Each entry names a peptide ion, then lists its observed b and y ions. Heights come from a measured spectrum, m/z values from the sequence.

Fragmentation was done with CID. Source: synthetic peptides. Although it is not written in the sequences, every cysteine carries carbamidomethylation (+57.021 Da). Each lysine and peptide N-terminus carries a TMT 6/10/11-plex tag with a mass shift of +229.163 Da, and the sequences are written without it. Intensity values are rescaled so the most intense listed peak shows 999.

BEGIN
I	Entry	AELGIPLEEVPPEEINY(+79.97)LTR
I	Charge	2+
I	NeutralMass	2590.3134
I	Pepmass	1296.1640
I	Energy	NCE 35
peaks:
430.250 100 b2+
543.334 90 b3+
600.355 390 b4+
632.280 20 y4+
713.440 689 b5+
746.323 40 y5+
770.358 10 y12++
810.492 30 b6+
859.407 50 y6+
891.422 20 y14++
923.576 100 b7+
988.450 60 y7+
996.490 10 y16++
1025.001 10 y17++
1052.619 170 b8+
1081.543 20 y18++
1117.493 70 y8+
1146.064 30 y19++
1181.661 420 b9+
1214.545 300 y9+
1280.730 649 b10+
1311.598 999 y10+
1377.783 40 b11+
1410.667 120 y11+
1603.878 50 b13+
1668.752 20 y13+
1732.921 30 b14+
1781.836 110 y14+
1846.005 20 b15+
1878.888 490 y15+
1991.973 10 y16+
END

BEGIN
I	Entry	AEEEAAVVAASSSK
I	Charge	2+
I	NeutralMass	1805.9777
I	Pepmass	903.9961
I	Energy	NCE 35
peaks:
301.207 70 b1+
376.276 120 y1+
430.250 200 b2+
463.308 150 y2+
550.340 220 y3+
559.292 210 b3+
560.332 20 y10++
637.372 440 y4+
688.335 490 b4+
689.375 60 y12++
708.409 470 y5+
759.372 450 b5+
779.446 929 y6+
830.409 939 b6+
878.514 969 y7+
929.478 999 b7+
977.583 410 y8+
1028.546 809 b8+
1048.620 350 y9+
1099.583 529 b9+
1119.657 420 y10+
1170.620 290 b10+
1248.700 270 y11+
1257.652 100 b11+
1377.742 230 y12+
1431.716 20 b13+
1506.785 120 y13+
END

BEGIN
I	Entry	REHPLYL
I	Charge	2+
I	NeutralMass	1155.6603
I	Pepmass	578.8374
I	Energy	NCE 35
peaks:
295.165 100 y2+
375.216 150 b4++
386.271 90 b1+
408.249 10 y3+
431.758 809 b5++
505.302 200 y4+
513.290 999 b6++
515.314 140 b2+
642.361 50 y5+
652.373 310 b3+
771.404 10 y6+
862.510 50 b5+
END

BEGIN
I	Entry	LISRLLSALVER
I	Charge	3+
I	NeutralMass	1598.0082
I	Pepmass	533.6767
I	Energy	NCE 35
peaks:
175.119 130 y1+
304.162 20 y2+
343.254 60 b1+
350.239 160 b4++
403.230 50 y3+
406.781 20 b5++
456.338 90 b2+
463.323 20 b6++
506.839 60 b7++
516.314 90 y4+
542.358 170 b8++
543.370 50 b3+
572.346 30 y10++
587.351 100 y5+
598.900 529 b9++
628.888 110 y11++
648.434 480 b10++
674.383 250 y6+
699.471 120 b4+
712.956 999 b11++
787.467 90 y7+
900.551 100 y8+
1083.709 20 b8+
1196.793 30 b9+
END

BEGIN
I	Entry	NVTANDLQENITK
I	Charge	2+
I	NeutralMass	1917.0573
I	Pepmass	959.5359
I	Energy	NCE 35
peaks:
344.213 200 b1+
376.276 170 y1+
443.282 230 b2+
477.323 320 y2+
544.329 210 b3+
590.407 110 y3+
615.366 150 b4+
687.875 30 y10++
704.450 320 y4+
729.409 140 b5+
833.493 200 y5+
844.436 999 b6+
1074.636 689 y7+
1085.579 180 b8+
1189.663 140 y8+
1214.621 210 b9+
1303.706 210 y9+
1328.664 140 b10+
1374.743 190 y10+
1441.748 170 b11+
1475.790 280 y11+
1542.796 90 b12+
1574.859 80 y12+
END

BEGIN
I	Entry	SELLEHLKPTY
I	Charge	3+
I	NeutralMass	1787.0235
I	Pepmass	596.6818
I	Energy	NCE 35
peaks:
283.129 20 y2+
380.182 180 y3+
446.245 20 b2+
469.761 260 b6++
494.295 100 y6++
526.303 150 b7++
558.816 10 y7++
559.329 40 b3+
671.900 20 y9++
672.413 70 b4+
704.932 999 b8++
736.422 10 y10++
737.440 190 y4+
801.456 150 b5+
850.524 80 y5+
938.514 10 b6+
987.582 10 y6+
END

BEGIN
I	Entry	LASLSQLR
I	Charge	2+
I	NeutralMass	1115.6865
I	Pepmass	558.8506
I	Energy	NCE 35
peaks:
175.119 210 y1+
288.203 70 y2+
343.254 380 b1+
387.727 20 y7++
414.291 280 b2+
416.262 40 y3+
501.323 280 b3+
503.294 100 y4+
614.407 400 b4+
616.378 110 y5+
701.440 300 b5+
703.410 330 y6+
774.447 999 y7+
829.498 549 b6+
942.582 340 b7+
END

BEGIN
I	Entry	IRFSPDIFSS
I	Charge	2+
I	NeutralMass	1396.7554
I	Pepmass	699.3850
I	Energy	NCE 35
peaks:
343.254 10 b1+
473.271 999 b6++
499.355 20 b2+
529.813 260 b7++
603.348 579 b8++
646.424 320 b3+
665.314 20 y6+
733.456 30 b4+
945.536 110 b6+
1055.516 20 y9+
1058.620 140 b7+
1205.688 60 b8+
END

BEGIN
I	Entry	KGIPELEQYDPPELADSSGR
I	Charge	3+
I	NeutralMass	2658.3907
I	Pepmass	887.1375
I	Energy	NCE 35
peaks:
322.728 10 b2++
379.270 30 b3++
406.204 70 y4+
466.228 20 y9++
492.318 50 b5++
514.754 120 y10++
521.231 20 y5+
548.860 30 b6++
572.267 10 y11++
587.428 20 b1+
592.269 40 y6+
613.381 120 b7++
644.450 30 b2+
677.411 310 b8++
705.353 60 y7+
717.828 10 y13++
757.534 110 b3+
758.942 160 b9++
782.350 10 y14++
816.456 999 b10++
834.395 100 y8+
838.892 20 y15++
864.982 190 b11++
931.448 90 y9+
951.939 10 y17++
978.030 50 b13++
983.629 20 b5+
1008.481 20 y18++
1028.501 869 y10+
1034.572 20 b14++
1036.992 10 y19++
1070.091 40 b15++
1096.713 30 b6+
1127.604 70 b16++
1143.528 100 y11+
1171.120 10 b17++
1225.756 40 b7+
1243.147 50 b19++
1306.591 40 y12+
1353.814 20 b8+
1434.650 20 y13+
1516.878 20 b9+
1631.905 60 b10+
1902.872 10 y17+
END

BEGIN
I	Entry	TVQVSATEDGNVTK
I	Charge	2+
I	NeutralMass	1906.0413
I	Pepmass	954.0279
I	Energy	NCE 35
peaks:
331.218 110 b1+
376.276 130 y1+
430.286 170 b2+
477.323 180 y2+
558.345 410 b3+
576.392 60 y3+
657.413 350 b4+
690.435 50 y4+
744.445 160 b5+
747.456 999 y5+
788.923 10 y13++
815.482 150 b6+
862.483 190 y6+
916.530 110 b7+
991.526 110 y7+
1045.573 140 b8+
1092.573 250 y8+
1160.600 729 b9+
1163.611 150 y9+
1217.621 20 b10+
1250.643 490 y10+
1331.664 80 b11+
1349.711 210 y11+
1430.732 120 b12+
1477.770 150 y12+
1531.780 70 b13+
1576.838 90 y13+
END